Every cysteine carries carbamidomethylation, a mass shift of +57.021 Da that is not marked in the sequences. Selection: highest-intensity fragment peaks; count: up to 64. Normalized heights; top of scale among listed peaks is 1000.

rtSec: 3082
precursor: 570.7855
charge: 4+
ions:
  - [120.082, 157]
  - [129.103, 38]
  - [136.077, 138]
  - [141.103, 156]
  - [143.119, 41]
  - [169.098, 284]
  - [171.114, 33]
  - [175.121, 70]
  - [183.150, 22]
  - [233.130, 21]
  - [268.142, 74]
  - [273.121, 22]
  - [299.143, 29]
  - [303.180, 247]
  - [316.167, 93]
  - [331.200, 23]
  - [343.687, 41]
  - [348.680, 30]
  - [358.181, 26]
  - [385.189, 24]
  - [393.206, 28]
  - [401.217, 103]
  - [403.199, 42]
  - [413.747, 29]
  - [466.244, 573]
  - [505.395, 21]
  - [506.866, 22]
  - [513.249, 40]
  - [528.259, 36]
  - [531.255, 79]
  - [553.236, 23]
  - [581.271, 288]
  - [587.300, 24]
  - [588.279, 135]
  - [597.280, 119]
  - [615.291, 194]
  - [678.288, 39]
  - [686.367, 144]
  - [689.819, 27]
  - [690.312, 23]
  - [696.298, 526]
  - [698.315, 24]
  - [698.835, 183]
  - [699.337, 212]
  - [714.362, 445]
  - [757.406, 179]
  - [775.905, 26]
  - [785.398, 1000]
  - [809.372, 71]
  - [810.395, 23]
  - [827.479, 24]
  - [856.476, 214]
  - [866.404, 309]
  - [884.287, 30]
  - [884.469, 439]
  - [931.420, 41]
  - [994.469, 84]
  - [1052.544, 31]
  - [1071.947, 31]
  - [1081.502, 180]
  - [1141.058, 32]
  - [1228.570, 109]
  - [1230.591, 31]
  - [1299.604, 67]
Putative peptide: (pyro)-QRPYSVAVPAFSQGLDDYGAR, 99%
Modifications: cyclisation to pyroglutamate on the N-terminus | Monoisotopic mass: 2279.0971 Da | Explained intensity: 89% | Protein: BAR/IMD domain-containing adapter protein 2 (BAIAP2, Q9UQB8) | Organism: Homo sapiens
Assigned peaks: y1 = 175.121; y3 = 303.180; y4 = 466.244; y5 = 581.271; y6 = 696.298; y8 = 866.404; y9 = 994.469; y10 = 1081.502; y11 = 1228.570; y12 = 1299.604; y13^2+ = 698.835; b2 = 268.142; b4 = 528.259; b5 = 615.291; b6 = 714.362; b7 = 785.398; b7^2+ = 393.206; b8 = 884.469; y6-H2O = 678.288; y13-NH3^2+ = 690.312; b5-H2O = 597.280; b5-H2O^2+ = 299.143; b6-H2O^2+ = 348.680; a5 = 587.300; a6 = 686.367; a7 = 757.406; a8 = 856.476; int PA-CO = 141.103; int VA-CO = 143.119; int PA = 169.098; int VA = 171.114; int SQG = 273.121; int PAF = 316.167; int PAFS = 403.199; int PAFSQG = 588.279; imm. F = 120.082; imm. Y = 136.077; y13^2+ isotope = 699.337

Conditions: Taxonomy: Homo sapiens. The digesting enzyme was trypsin. The experiment used HCD for fragmentation.